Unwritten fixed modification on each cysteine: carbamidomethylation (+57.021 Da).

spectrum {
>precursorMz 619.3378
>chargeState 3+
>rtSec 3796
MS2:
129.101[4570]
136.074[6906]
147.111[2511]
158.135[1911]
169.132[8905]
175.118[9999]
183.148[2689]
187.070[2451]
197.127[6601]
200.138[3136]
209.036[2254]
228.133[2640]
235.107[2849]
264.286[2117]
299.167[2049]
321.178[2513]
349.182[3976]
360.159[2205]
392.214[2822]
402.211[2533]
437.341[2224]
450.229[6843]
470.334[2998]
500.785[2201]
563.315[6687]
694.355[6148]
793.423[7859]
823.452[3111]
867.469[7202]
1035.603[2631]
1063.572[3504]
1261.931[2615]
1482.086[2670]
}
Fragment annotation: 169.132 = internal PV-CO, 175.118 = y1, 187.070 = b2, 197.127 = internal PV, 200.138 = internal NL-CO, 228.133 = internal NL, 349.182 = y3, 450.229 = y4, 563.315 = y5, 694.355 = y6, 793.423 = y7, 867.469 = b8, 1063.572 = b10
Rank 1: ADSNLRPIPVVMLTSSR
Chance of being right: 99%
Formula: C79H138N24O25S; Error: -3.8 ppm; Share of listed intensity explained: 57%; Bonds covered: 8 of 16; Protein match: Signal transduction response regulator, receiver domain (NITMOv2_0154, A0A0K2G6V8); Protein positions: 83-99; Measured neutral mass: 1854.992 Da

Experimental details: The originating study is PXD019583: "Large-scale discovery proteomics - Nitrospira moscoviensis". Sample: Nitrospira moscoviensis. Sample conditions: run type: fraction series; strain: M-1; genome: NZ_CP011801.1; material: cells; medium: NOB mineral salts medium with nitrite; setting: membrane bioreactor, steady state; extract: soluble protein fraction, high pH reversed-phase fractionated; fraction: high pH fraction 8. Peptides were generated by digestion with trypsin. Mass spectrometer: Q Exactive.